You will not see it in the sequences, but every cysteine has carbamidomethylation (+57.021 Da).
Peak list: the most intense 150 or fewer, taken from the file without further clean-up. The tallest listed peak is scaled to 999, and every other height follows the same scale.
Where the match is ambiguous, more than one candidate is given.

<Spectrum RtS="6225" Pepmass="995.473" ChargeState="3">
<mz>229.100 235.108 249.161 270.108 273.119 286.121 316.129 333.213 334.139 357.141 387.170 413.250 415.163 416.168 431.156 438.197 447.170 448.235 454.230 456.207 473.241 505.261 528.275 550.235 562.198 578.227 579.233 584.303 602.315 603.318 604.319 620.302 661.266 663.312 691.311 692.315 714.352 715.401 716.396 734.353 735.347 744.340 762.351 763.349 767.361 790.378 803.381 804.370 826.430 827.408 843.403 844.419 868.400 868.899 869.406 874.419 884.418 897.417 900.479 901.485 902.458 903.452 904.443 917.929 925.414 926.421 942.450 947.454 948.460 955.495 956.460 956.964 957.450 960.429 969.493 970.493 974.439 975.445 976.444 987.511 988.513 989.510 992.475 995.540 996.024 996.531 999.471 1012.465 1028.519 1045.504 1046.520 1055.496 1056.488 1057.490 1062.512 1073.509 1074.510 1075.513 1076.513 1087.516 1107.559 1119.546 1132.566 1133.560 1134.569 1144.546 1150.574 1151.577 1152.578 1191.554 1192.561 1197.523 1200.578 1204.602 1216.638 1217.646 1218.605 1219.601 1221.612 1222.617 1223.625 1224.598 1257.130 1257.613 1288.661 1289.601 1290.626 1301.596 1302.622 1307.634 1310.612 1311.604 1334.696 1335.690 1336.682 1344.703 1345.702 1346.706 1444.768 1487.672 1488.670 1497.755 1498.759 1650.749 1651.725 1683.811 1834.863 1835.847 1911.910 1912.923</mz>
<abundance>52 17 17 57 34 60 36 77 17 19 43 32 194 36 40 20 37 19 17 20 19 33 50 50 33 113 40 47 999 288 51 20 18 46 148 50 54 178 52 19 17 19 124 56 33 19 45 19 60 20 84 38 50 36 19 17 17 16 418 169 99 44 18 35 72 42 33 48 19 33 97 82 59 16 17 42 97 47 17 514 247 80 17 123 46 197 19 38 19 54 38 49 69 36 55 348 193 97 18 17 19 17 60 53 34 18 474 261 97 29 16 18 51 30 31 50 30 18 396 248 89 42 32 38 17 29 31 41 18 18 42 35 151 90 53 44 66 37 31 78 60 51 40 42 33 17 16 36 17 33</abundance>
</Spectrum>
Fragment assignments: int. PM (229.100), int. AY (235.108), int. PGD (270.108), int. SGQ (273.119), int. PMG (286.121), int. WE (316.129), y3 (333.213), int. PGDS (357.141), b4 (413.250), int. PMGE (415.163), int. PMGE+i (416.168), int. DWE (431.156), int. WEM (447.170), y4 (448.235), int. PGDSV (456.207), y5 (505.261), b5 (528.275), int. DWEM (562.198), int. PMGEY (578.227), int. PMGEY+i (579.233), y6-H2O (584.303), y6 (602.315), y6+i (603.318), y6+2i (604.319), int. PMGEYL (691.311), int. PMGEYL+i (692.315), b6 (714.352), y7 (715.401), b13^2 (744.340), y8-NH3 (826.430), b7 (843.403), y9 (900.479), y9+i (901.485), b16^2 (917.929), y18-H2O^2 (947.454), y18^2 (956.460), y18^2+i (956.964), y10-H2O (969.493), y10-NH3 (970.493), b8 (974.439), b8+i (975.445), b8+2i (976.444), y10 (987.511), y10+i (988.513), y10+2i (989.510), b17^2 (999.471), b9-H2O (1055.496), b9-NH3 (1056.488), b9-NH3+i (1057.490), y20-H2O^2 (1062.512), b9 (1073.509), b9+i (1074.510), b9+2i (1075.513), b9+3i (1076.513), y11-H2O (1132.566), y11-H2O+i (1133.560), y11-H2O+2i (1134.569), y11 (1150.574), y11+i (1151.577), y11+2i (1152.578), y12 (1221.612), y12+i (1222.617), y12+2i (1223.625), b11 (1301.596), y13 (1334.696), y13+i (1335.690), b13 (1487.672), b13+i (1488.670), y14 (1497.755), y14+i (1498.759), b14 (1650.749), y16 (1683.811), b16 (1834.863), y18 (1911.910), y18+i (1912.923)
Proposed sequence: GNKLDWEMVPMGEYLAYSGQLPGDSVK, probability 99%
Mods: none; Calculated mass: 2983.4096 Da; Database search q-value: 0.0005; Neutral mass: 2983.397 Da; Residues whose order the peaks leave open: G1-L4, P10-M11, G12-E13, G19-Q20, S25-K27

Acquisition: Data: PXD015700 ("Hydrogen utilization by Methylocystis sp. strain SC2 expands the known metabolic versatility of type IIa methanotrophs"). The biological source of the sample is Methylocystis hydrogenophila. Experimental condition: strain: SC2; material: cells. Proteolytic enzyme: trypsin. Tandem mass spectra were obtained on Q Exactive.